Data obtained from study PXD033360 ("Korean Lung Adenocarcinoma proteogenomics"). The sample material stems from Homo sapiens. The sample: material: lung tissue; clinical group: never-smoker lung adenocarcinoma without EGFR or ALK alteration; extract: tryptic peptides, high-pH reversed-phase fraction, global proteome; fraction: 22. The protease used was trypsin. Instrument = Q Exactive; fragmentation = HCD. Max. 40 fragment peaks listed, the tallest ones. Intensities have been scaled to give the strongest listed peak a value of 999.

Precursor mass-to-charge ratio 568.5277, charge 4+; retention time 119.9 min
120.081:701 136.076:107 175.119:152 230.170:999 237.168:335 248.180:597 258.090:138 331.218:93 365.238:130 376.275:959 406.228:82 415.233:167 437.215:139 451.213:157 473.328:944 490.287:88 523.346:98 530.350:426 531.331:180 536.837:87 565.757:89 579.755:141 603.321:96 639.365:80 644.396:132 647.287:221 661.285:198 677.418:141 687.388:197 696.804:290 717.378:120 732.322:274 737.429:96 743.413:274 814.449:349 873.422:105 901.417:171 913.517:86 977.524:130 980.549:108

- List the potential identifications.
  1. [+229.1629]-PYC[+57.0215]NHPC[+57.0215]YAAMFGPK[+229.1629], very strong, 99%

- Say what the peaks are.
  120.081 immonium F | 136.076 immonium Y | 230.170 cleaved tag | 237.168 y2++ | 258.090 internal PC[+57.0215] | 376.275 y1 | 451.213 b5++ | 473.328 y2 | 490.287 b2 | 530.350 y3 | 579.755 b7++ | 661.285 b8++ | 677.418 y4 | 696.804 b9++ | 732.322 b10++ | 873.422 a5 | 901.417 b5